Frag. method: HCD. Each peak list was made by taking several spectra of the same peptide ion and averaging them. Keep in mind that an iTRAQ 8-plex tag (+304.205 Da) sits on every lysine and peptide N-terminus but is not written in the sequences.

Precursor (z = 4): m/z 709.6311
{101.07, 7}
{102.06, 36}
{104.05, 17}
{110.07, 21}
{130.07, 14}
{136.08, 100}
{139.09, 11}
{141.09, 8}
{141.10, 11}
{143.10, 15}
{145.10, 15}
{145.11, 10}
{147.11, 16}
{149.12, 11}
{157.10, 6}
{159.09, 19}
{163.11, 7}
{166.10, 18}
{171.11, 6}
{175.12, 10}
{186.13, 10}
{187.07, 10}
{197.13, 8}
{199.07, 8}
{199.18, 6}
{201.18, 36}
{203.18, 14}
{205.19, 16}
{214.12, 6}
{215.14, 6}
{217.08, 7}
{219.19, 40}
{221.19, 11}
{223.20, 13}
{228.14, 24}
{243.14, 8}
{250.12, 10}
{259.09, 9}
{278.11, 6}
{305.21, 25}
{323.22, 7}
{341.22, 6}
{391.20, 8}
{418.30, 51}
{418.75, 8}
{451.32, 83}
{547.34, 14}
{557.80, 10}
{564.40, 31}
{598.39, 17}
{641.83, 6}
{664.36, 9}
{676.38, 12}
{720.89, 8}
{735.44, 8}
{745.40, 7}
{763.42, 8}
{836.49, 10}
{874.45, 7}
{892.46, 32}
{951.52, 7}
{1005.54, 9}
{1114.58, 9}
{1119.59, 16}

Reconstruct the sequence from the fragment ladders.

Precursor m/z = 709.6311, charge = 4+, neutral mass = 2834.495 Da.

Start at 19.018 (water plus a proton) and follow the y series from the C-terminus:
y1 451.32: +432.30 = K(+304.21)
y2 598.39: +147.07 = F
y3 735.44: +137.05 = H
y4 836.49: +101.05 = T
y5 951.52: +115.03 = maybe D
y6 1114.58: +163.06 = Y
Going from the last y ion to the whole peptide (MH+): 1720.92 = residues left unassigned

b series read N-terminus first; origin at a proton (1.007):
b1 418.30: +417.29 = L/I with the terminal +304.21
b2 547.34: +129.04 = E
b3 676.38: +129.04 = E
b4 763.42: +87.04 = S
b5 892.46: +129.04 = E
b6 1005.54: +113.08 = L/I
b7 1119.59: +114.05 = N

Joining the ladders at b 1119.59 and y 1114.58: 602.34 = residues left unassigned

Together the steps give LEESELN(602.34 Da)Y(115.03 Da)THFK, with each open stretch written as its mass. Each L may be isoleucine.

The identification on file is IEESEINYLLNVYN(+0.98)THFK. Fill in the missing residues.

602.34: YLLNV, 602.343 by calculation
115.03: N(+0.98), 115.027 by calculation
The peptide's calculated mass is 2834.495 Da.

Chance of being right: 99%
Peak identities: immonium E = 102.06 | immonium H = 110.07 | immonium Y = 136.08 | NV-CO internal = 186.13 | ES-H2O internal = 199.07 | NV internal = 214.12 | EI-CO internal = 215.14 | ES internal = 217.08 | IN internal = 228.14 | EI internal = 243.14 | NY-CO internal = 250.12 | EE internal = 259.09 | NY internal = 278.11 | whole tag = 305.21 | LLN internal = 341.22 | INY internal = 391.20 | b(1) = 418.30 | y(4)^2 = 418.75 | y(1) = 451.32 | b(2) = 547.34 | y(6)^2 = 557.80 | y(2) = 598.39 | y(8)^2 = 664.36 | b(3) = 676.38 | y(9)^2 = 720.89 | y(3) = 735.44 | b(4)-H2O = 745.40 | b(4) = 763.42 | y(4) = 836.49 | b(5)-H2O = 874.45 | b(5) = 892.46 | y(5) = 951.52 | b(6) = 1005.54 | y(6) = 1114.58 | b(7) = 1119.59